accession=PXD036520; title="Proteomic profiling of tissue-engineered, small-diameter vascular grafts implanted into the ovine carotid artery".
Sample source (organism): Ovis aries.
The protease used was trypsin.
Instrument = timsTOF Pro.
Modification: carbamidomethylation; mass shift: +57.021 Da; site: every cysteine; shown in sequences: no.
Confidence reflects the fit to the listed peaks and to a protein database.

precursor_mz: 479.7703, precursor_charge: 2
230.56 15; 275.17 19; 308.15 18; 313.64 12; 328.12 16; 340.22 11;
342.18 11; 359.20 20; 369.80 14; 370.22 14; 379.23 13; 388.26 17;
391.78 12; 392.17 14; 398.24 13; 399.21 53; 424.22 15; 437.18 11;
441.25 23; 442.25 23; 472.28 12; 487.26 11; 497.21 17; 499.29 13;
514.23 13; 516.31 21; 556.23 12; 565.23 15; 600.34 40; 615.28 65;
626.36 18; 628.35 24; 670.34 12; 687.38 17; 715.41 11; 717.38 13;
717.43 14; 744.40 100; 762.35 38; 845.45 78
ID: ITGSQISPR
Estimated confidence: 0.98
Theoretical neutral mass: 957.5243 Da
Mass error: +1.8 ppm
Intensity explained: 33%
Bonds covered: 5 of 8
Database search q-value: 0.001
Neutral mass: 957.526 Da
Annotation: 342.18 = y3-NH3; 359.20 = y3; 487.26 = b5; 600.34 = b6; 670.34 = b7-NH3; 687.38 = b7; 744.40 = y7; 845.45 = y8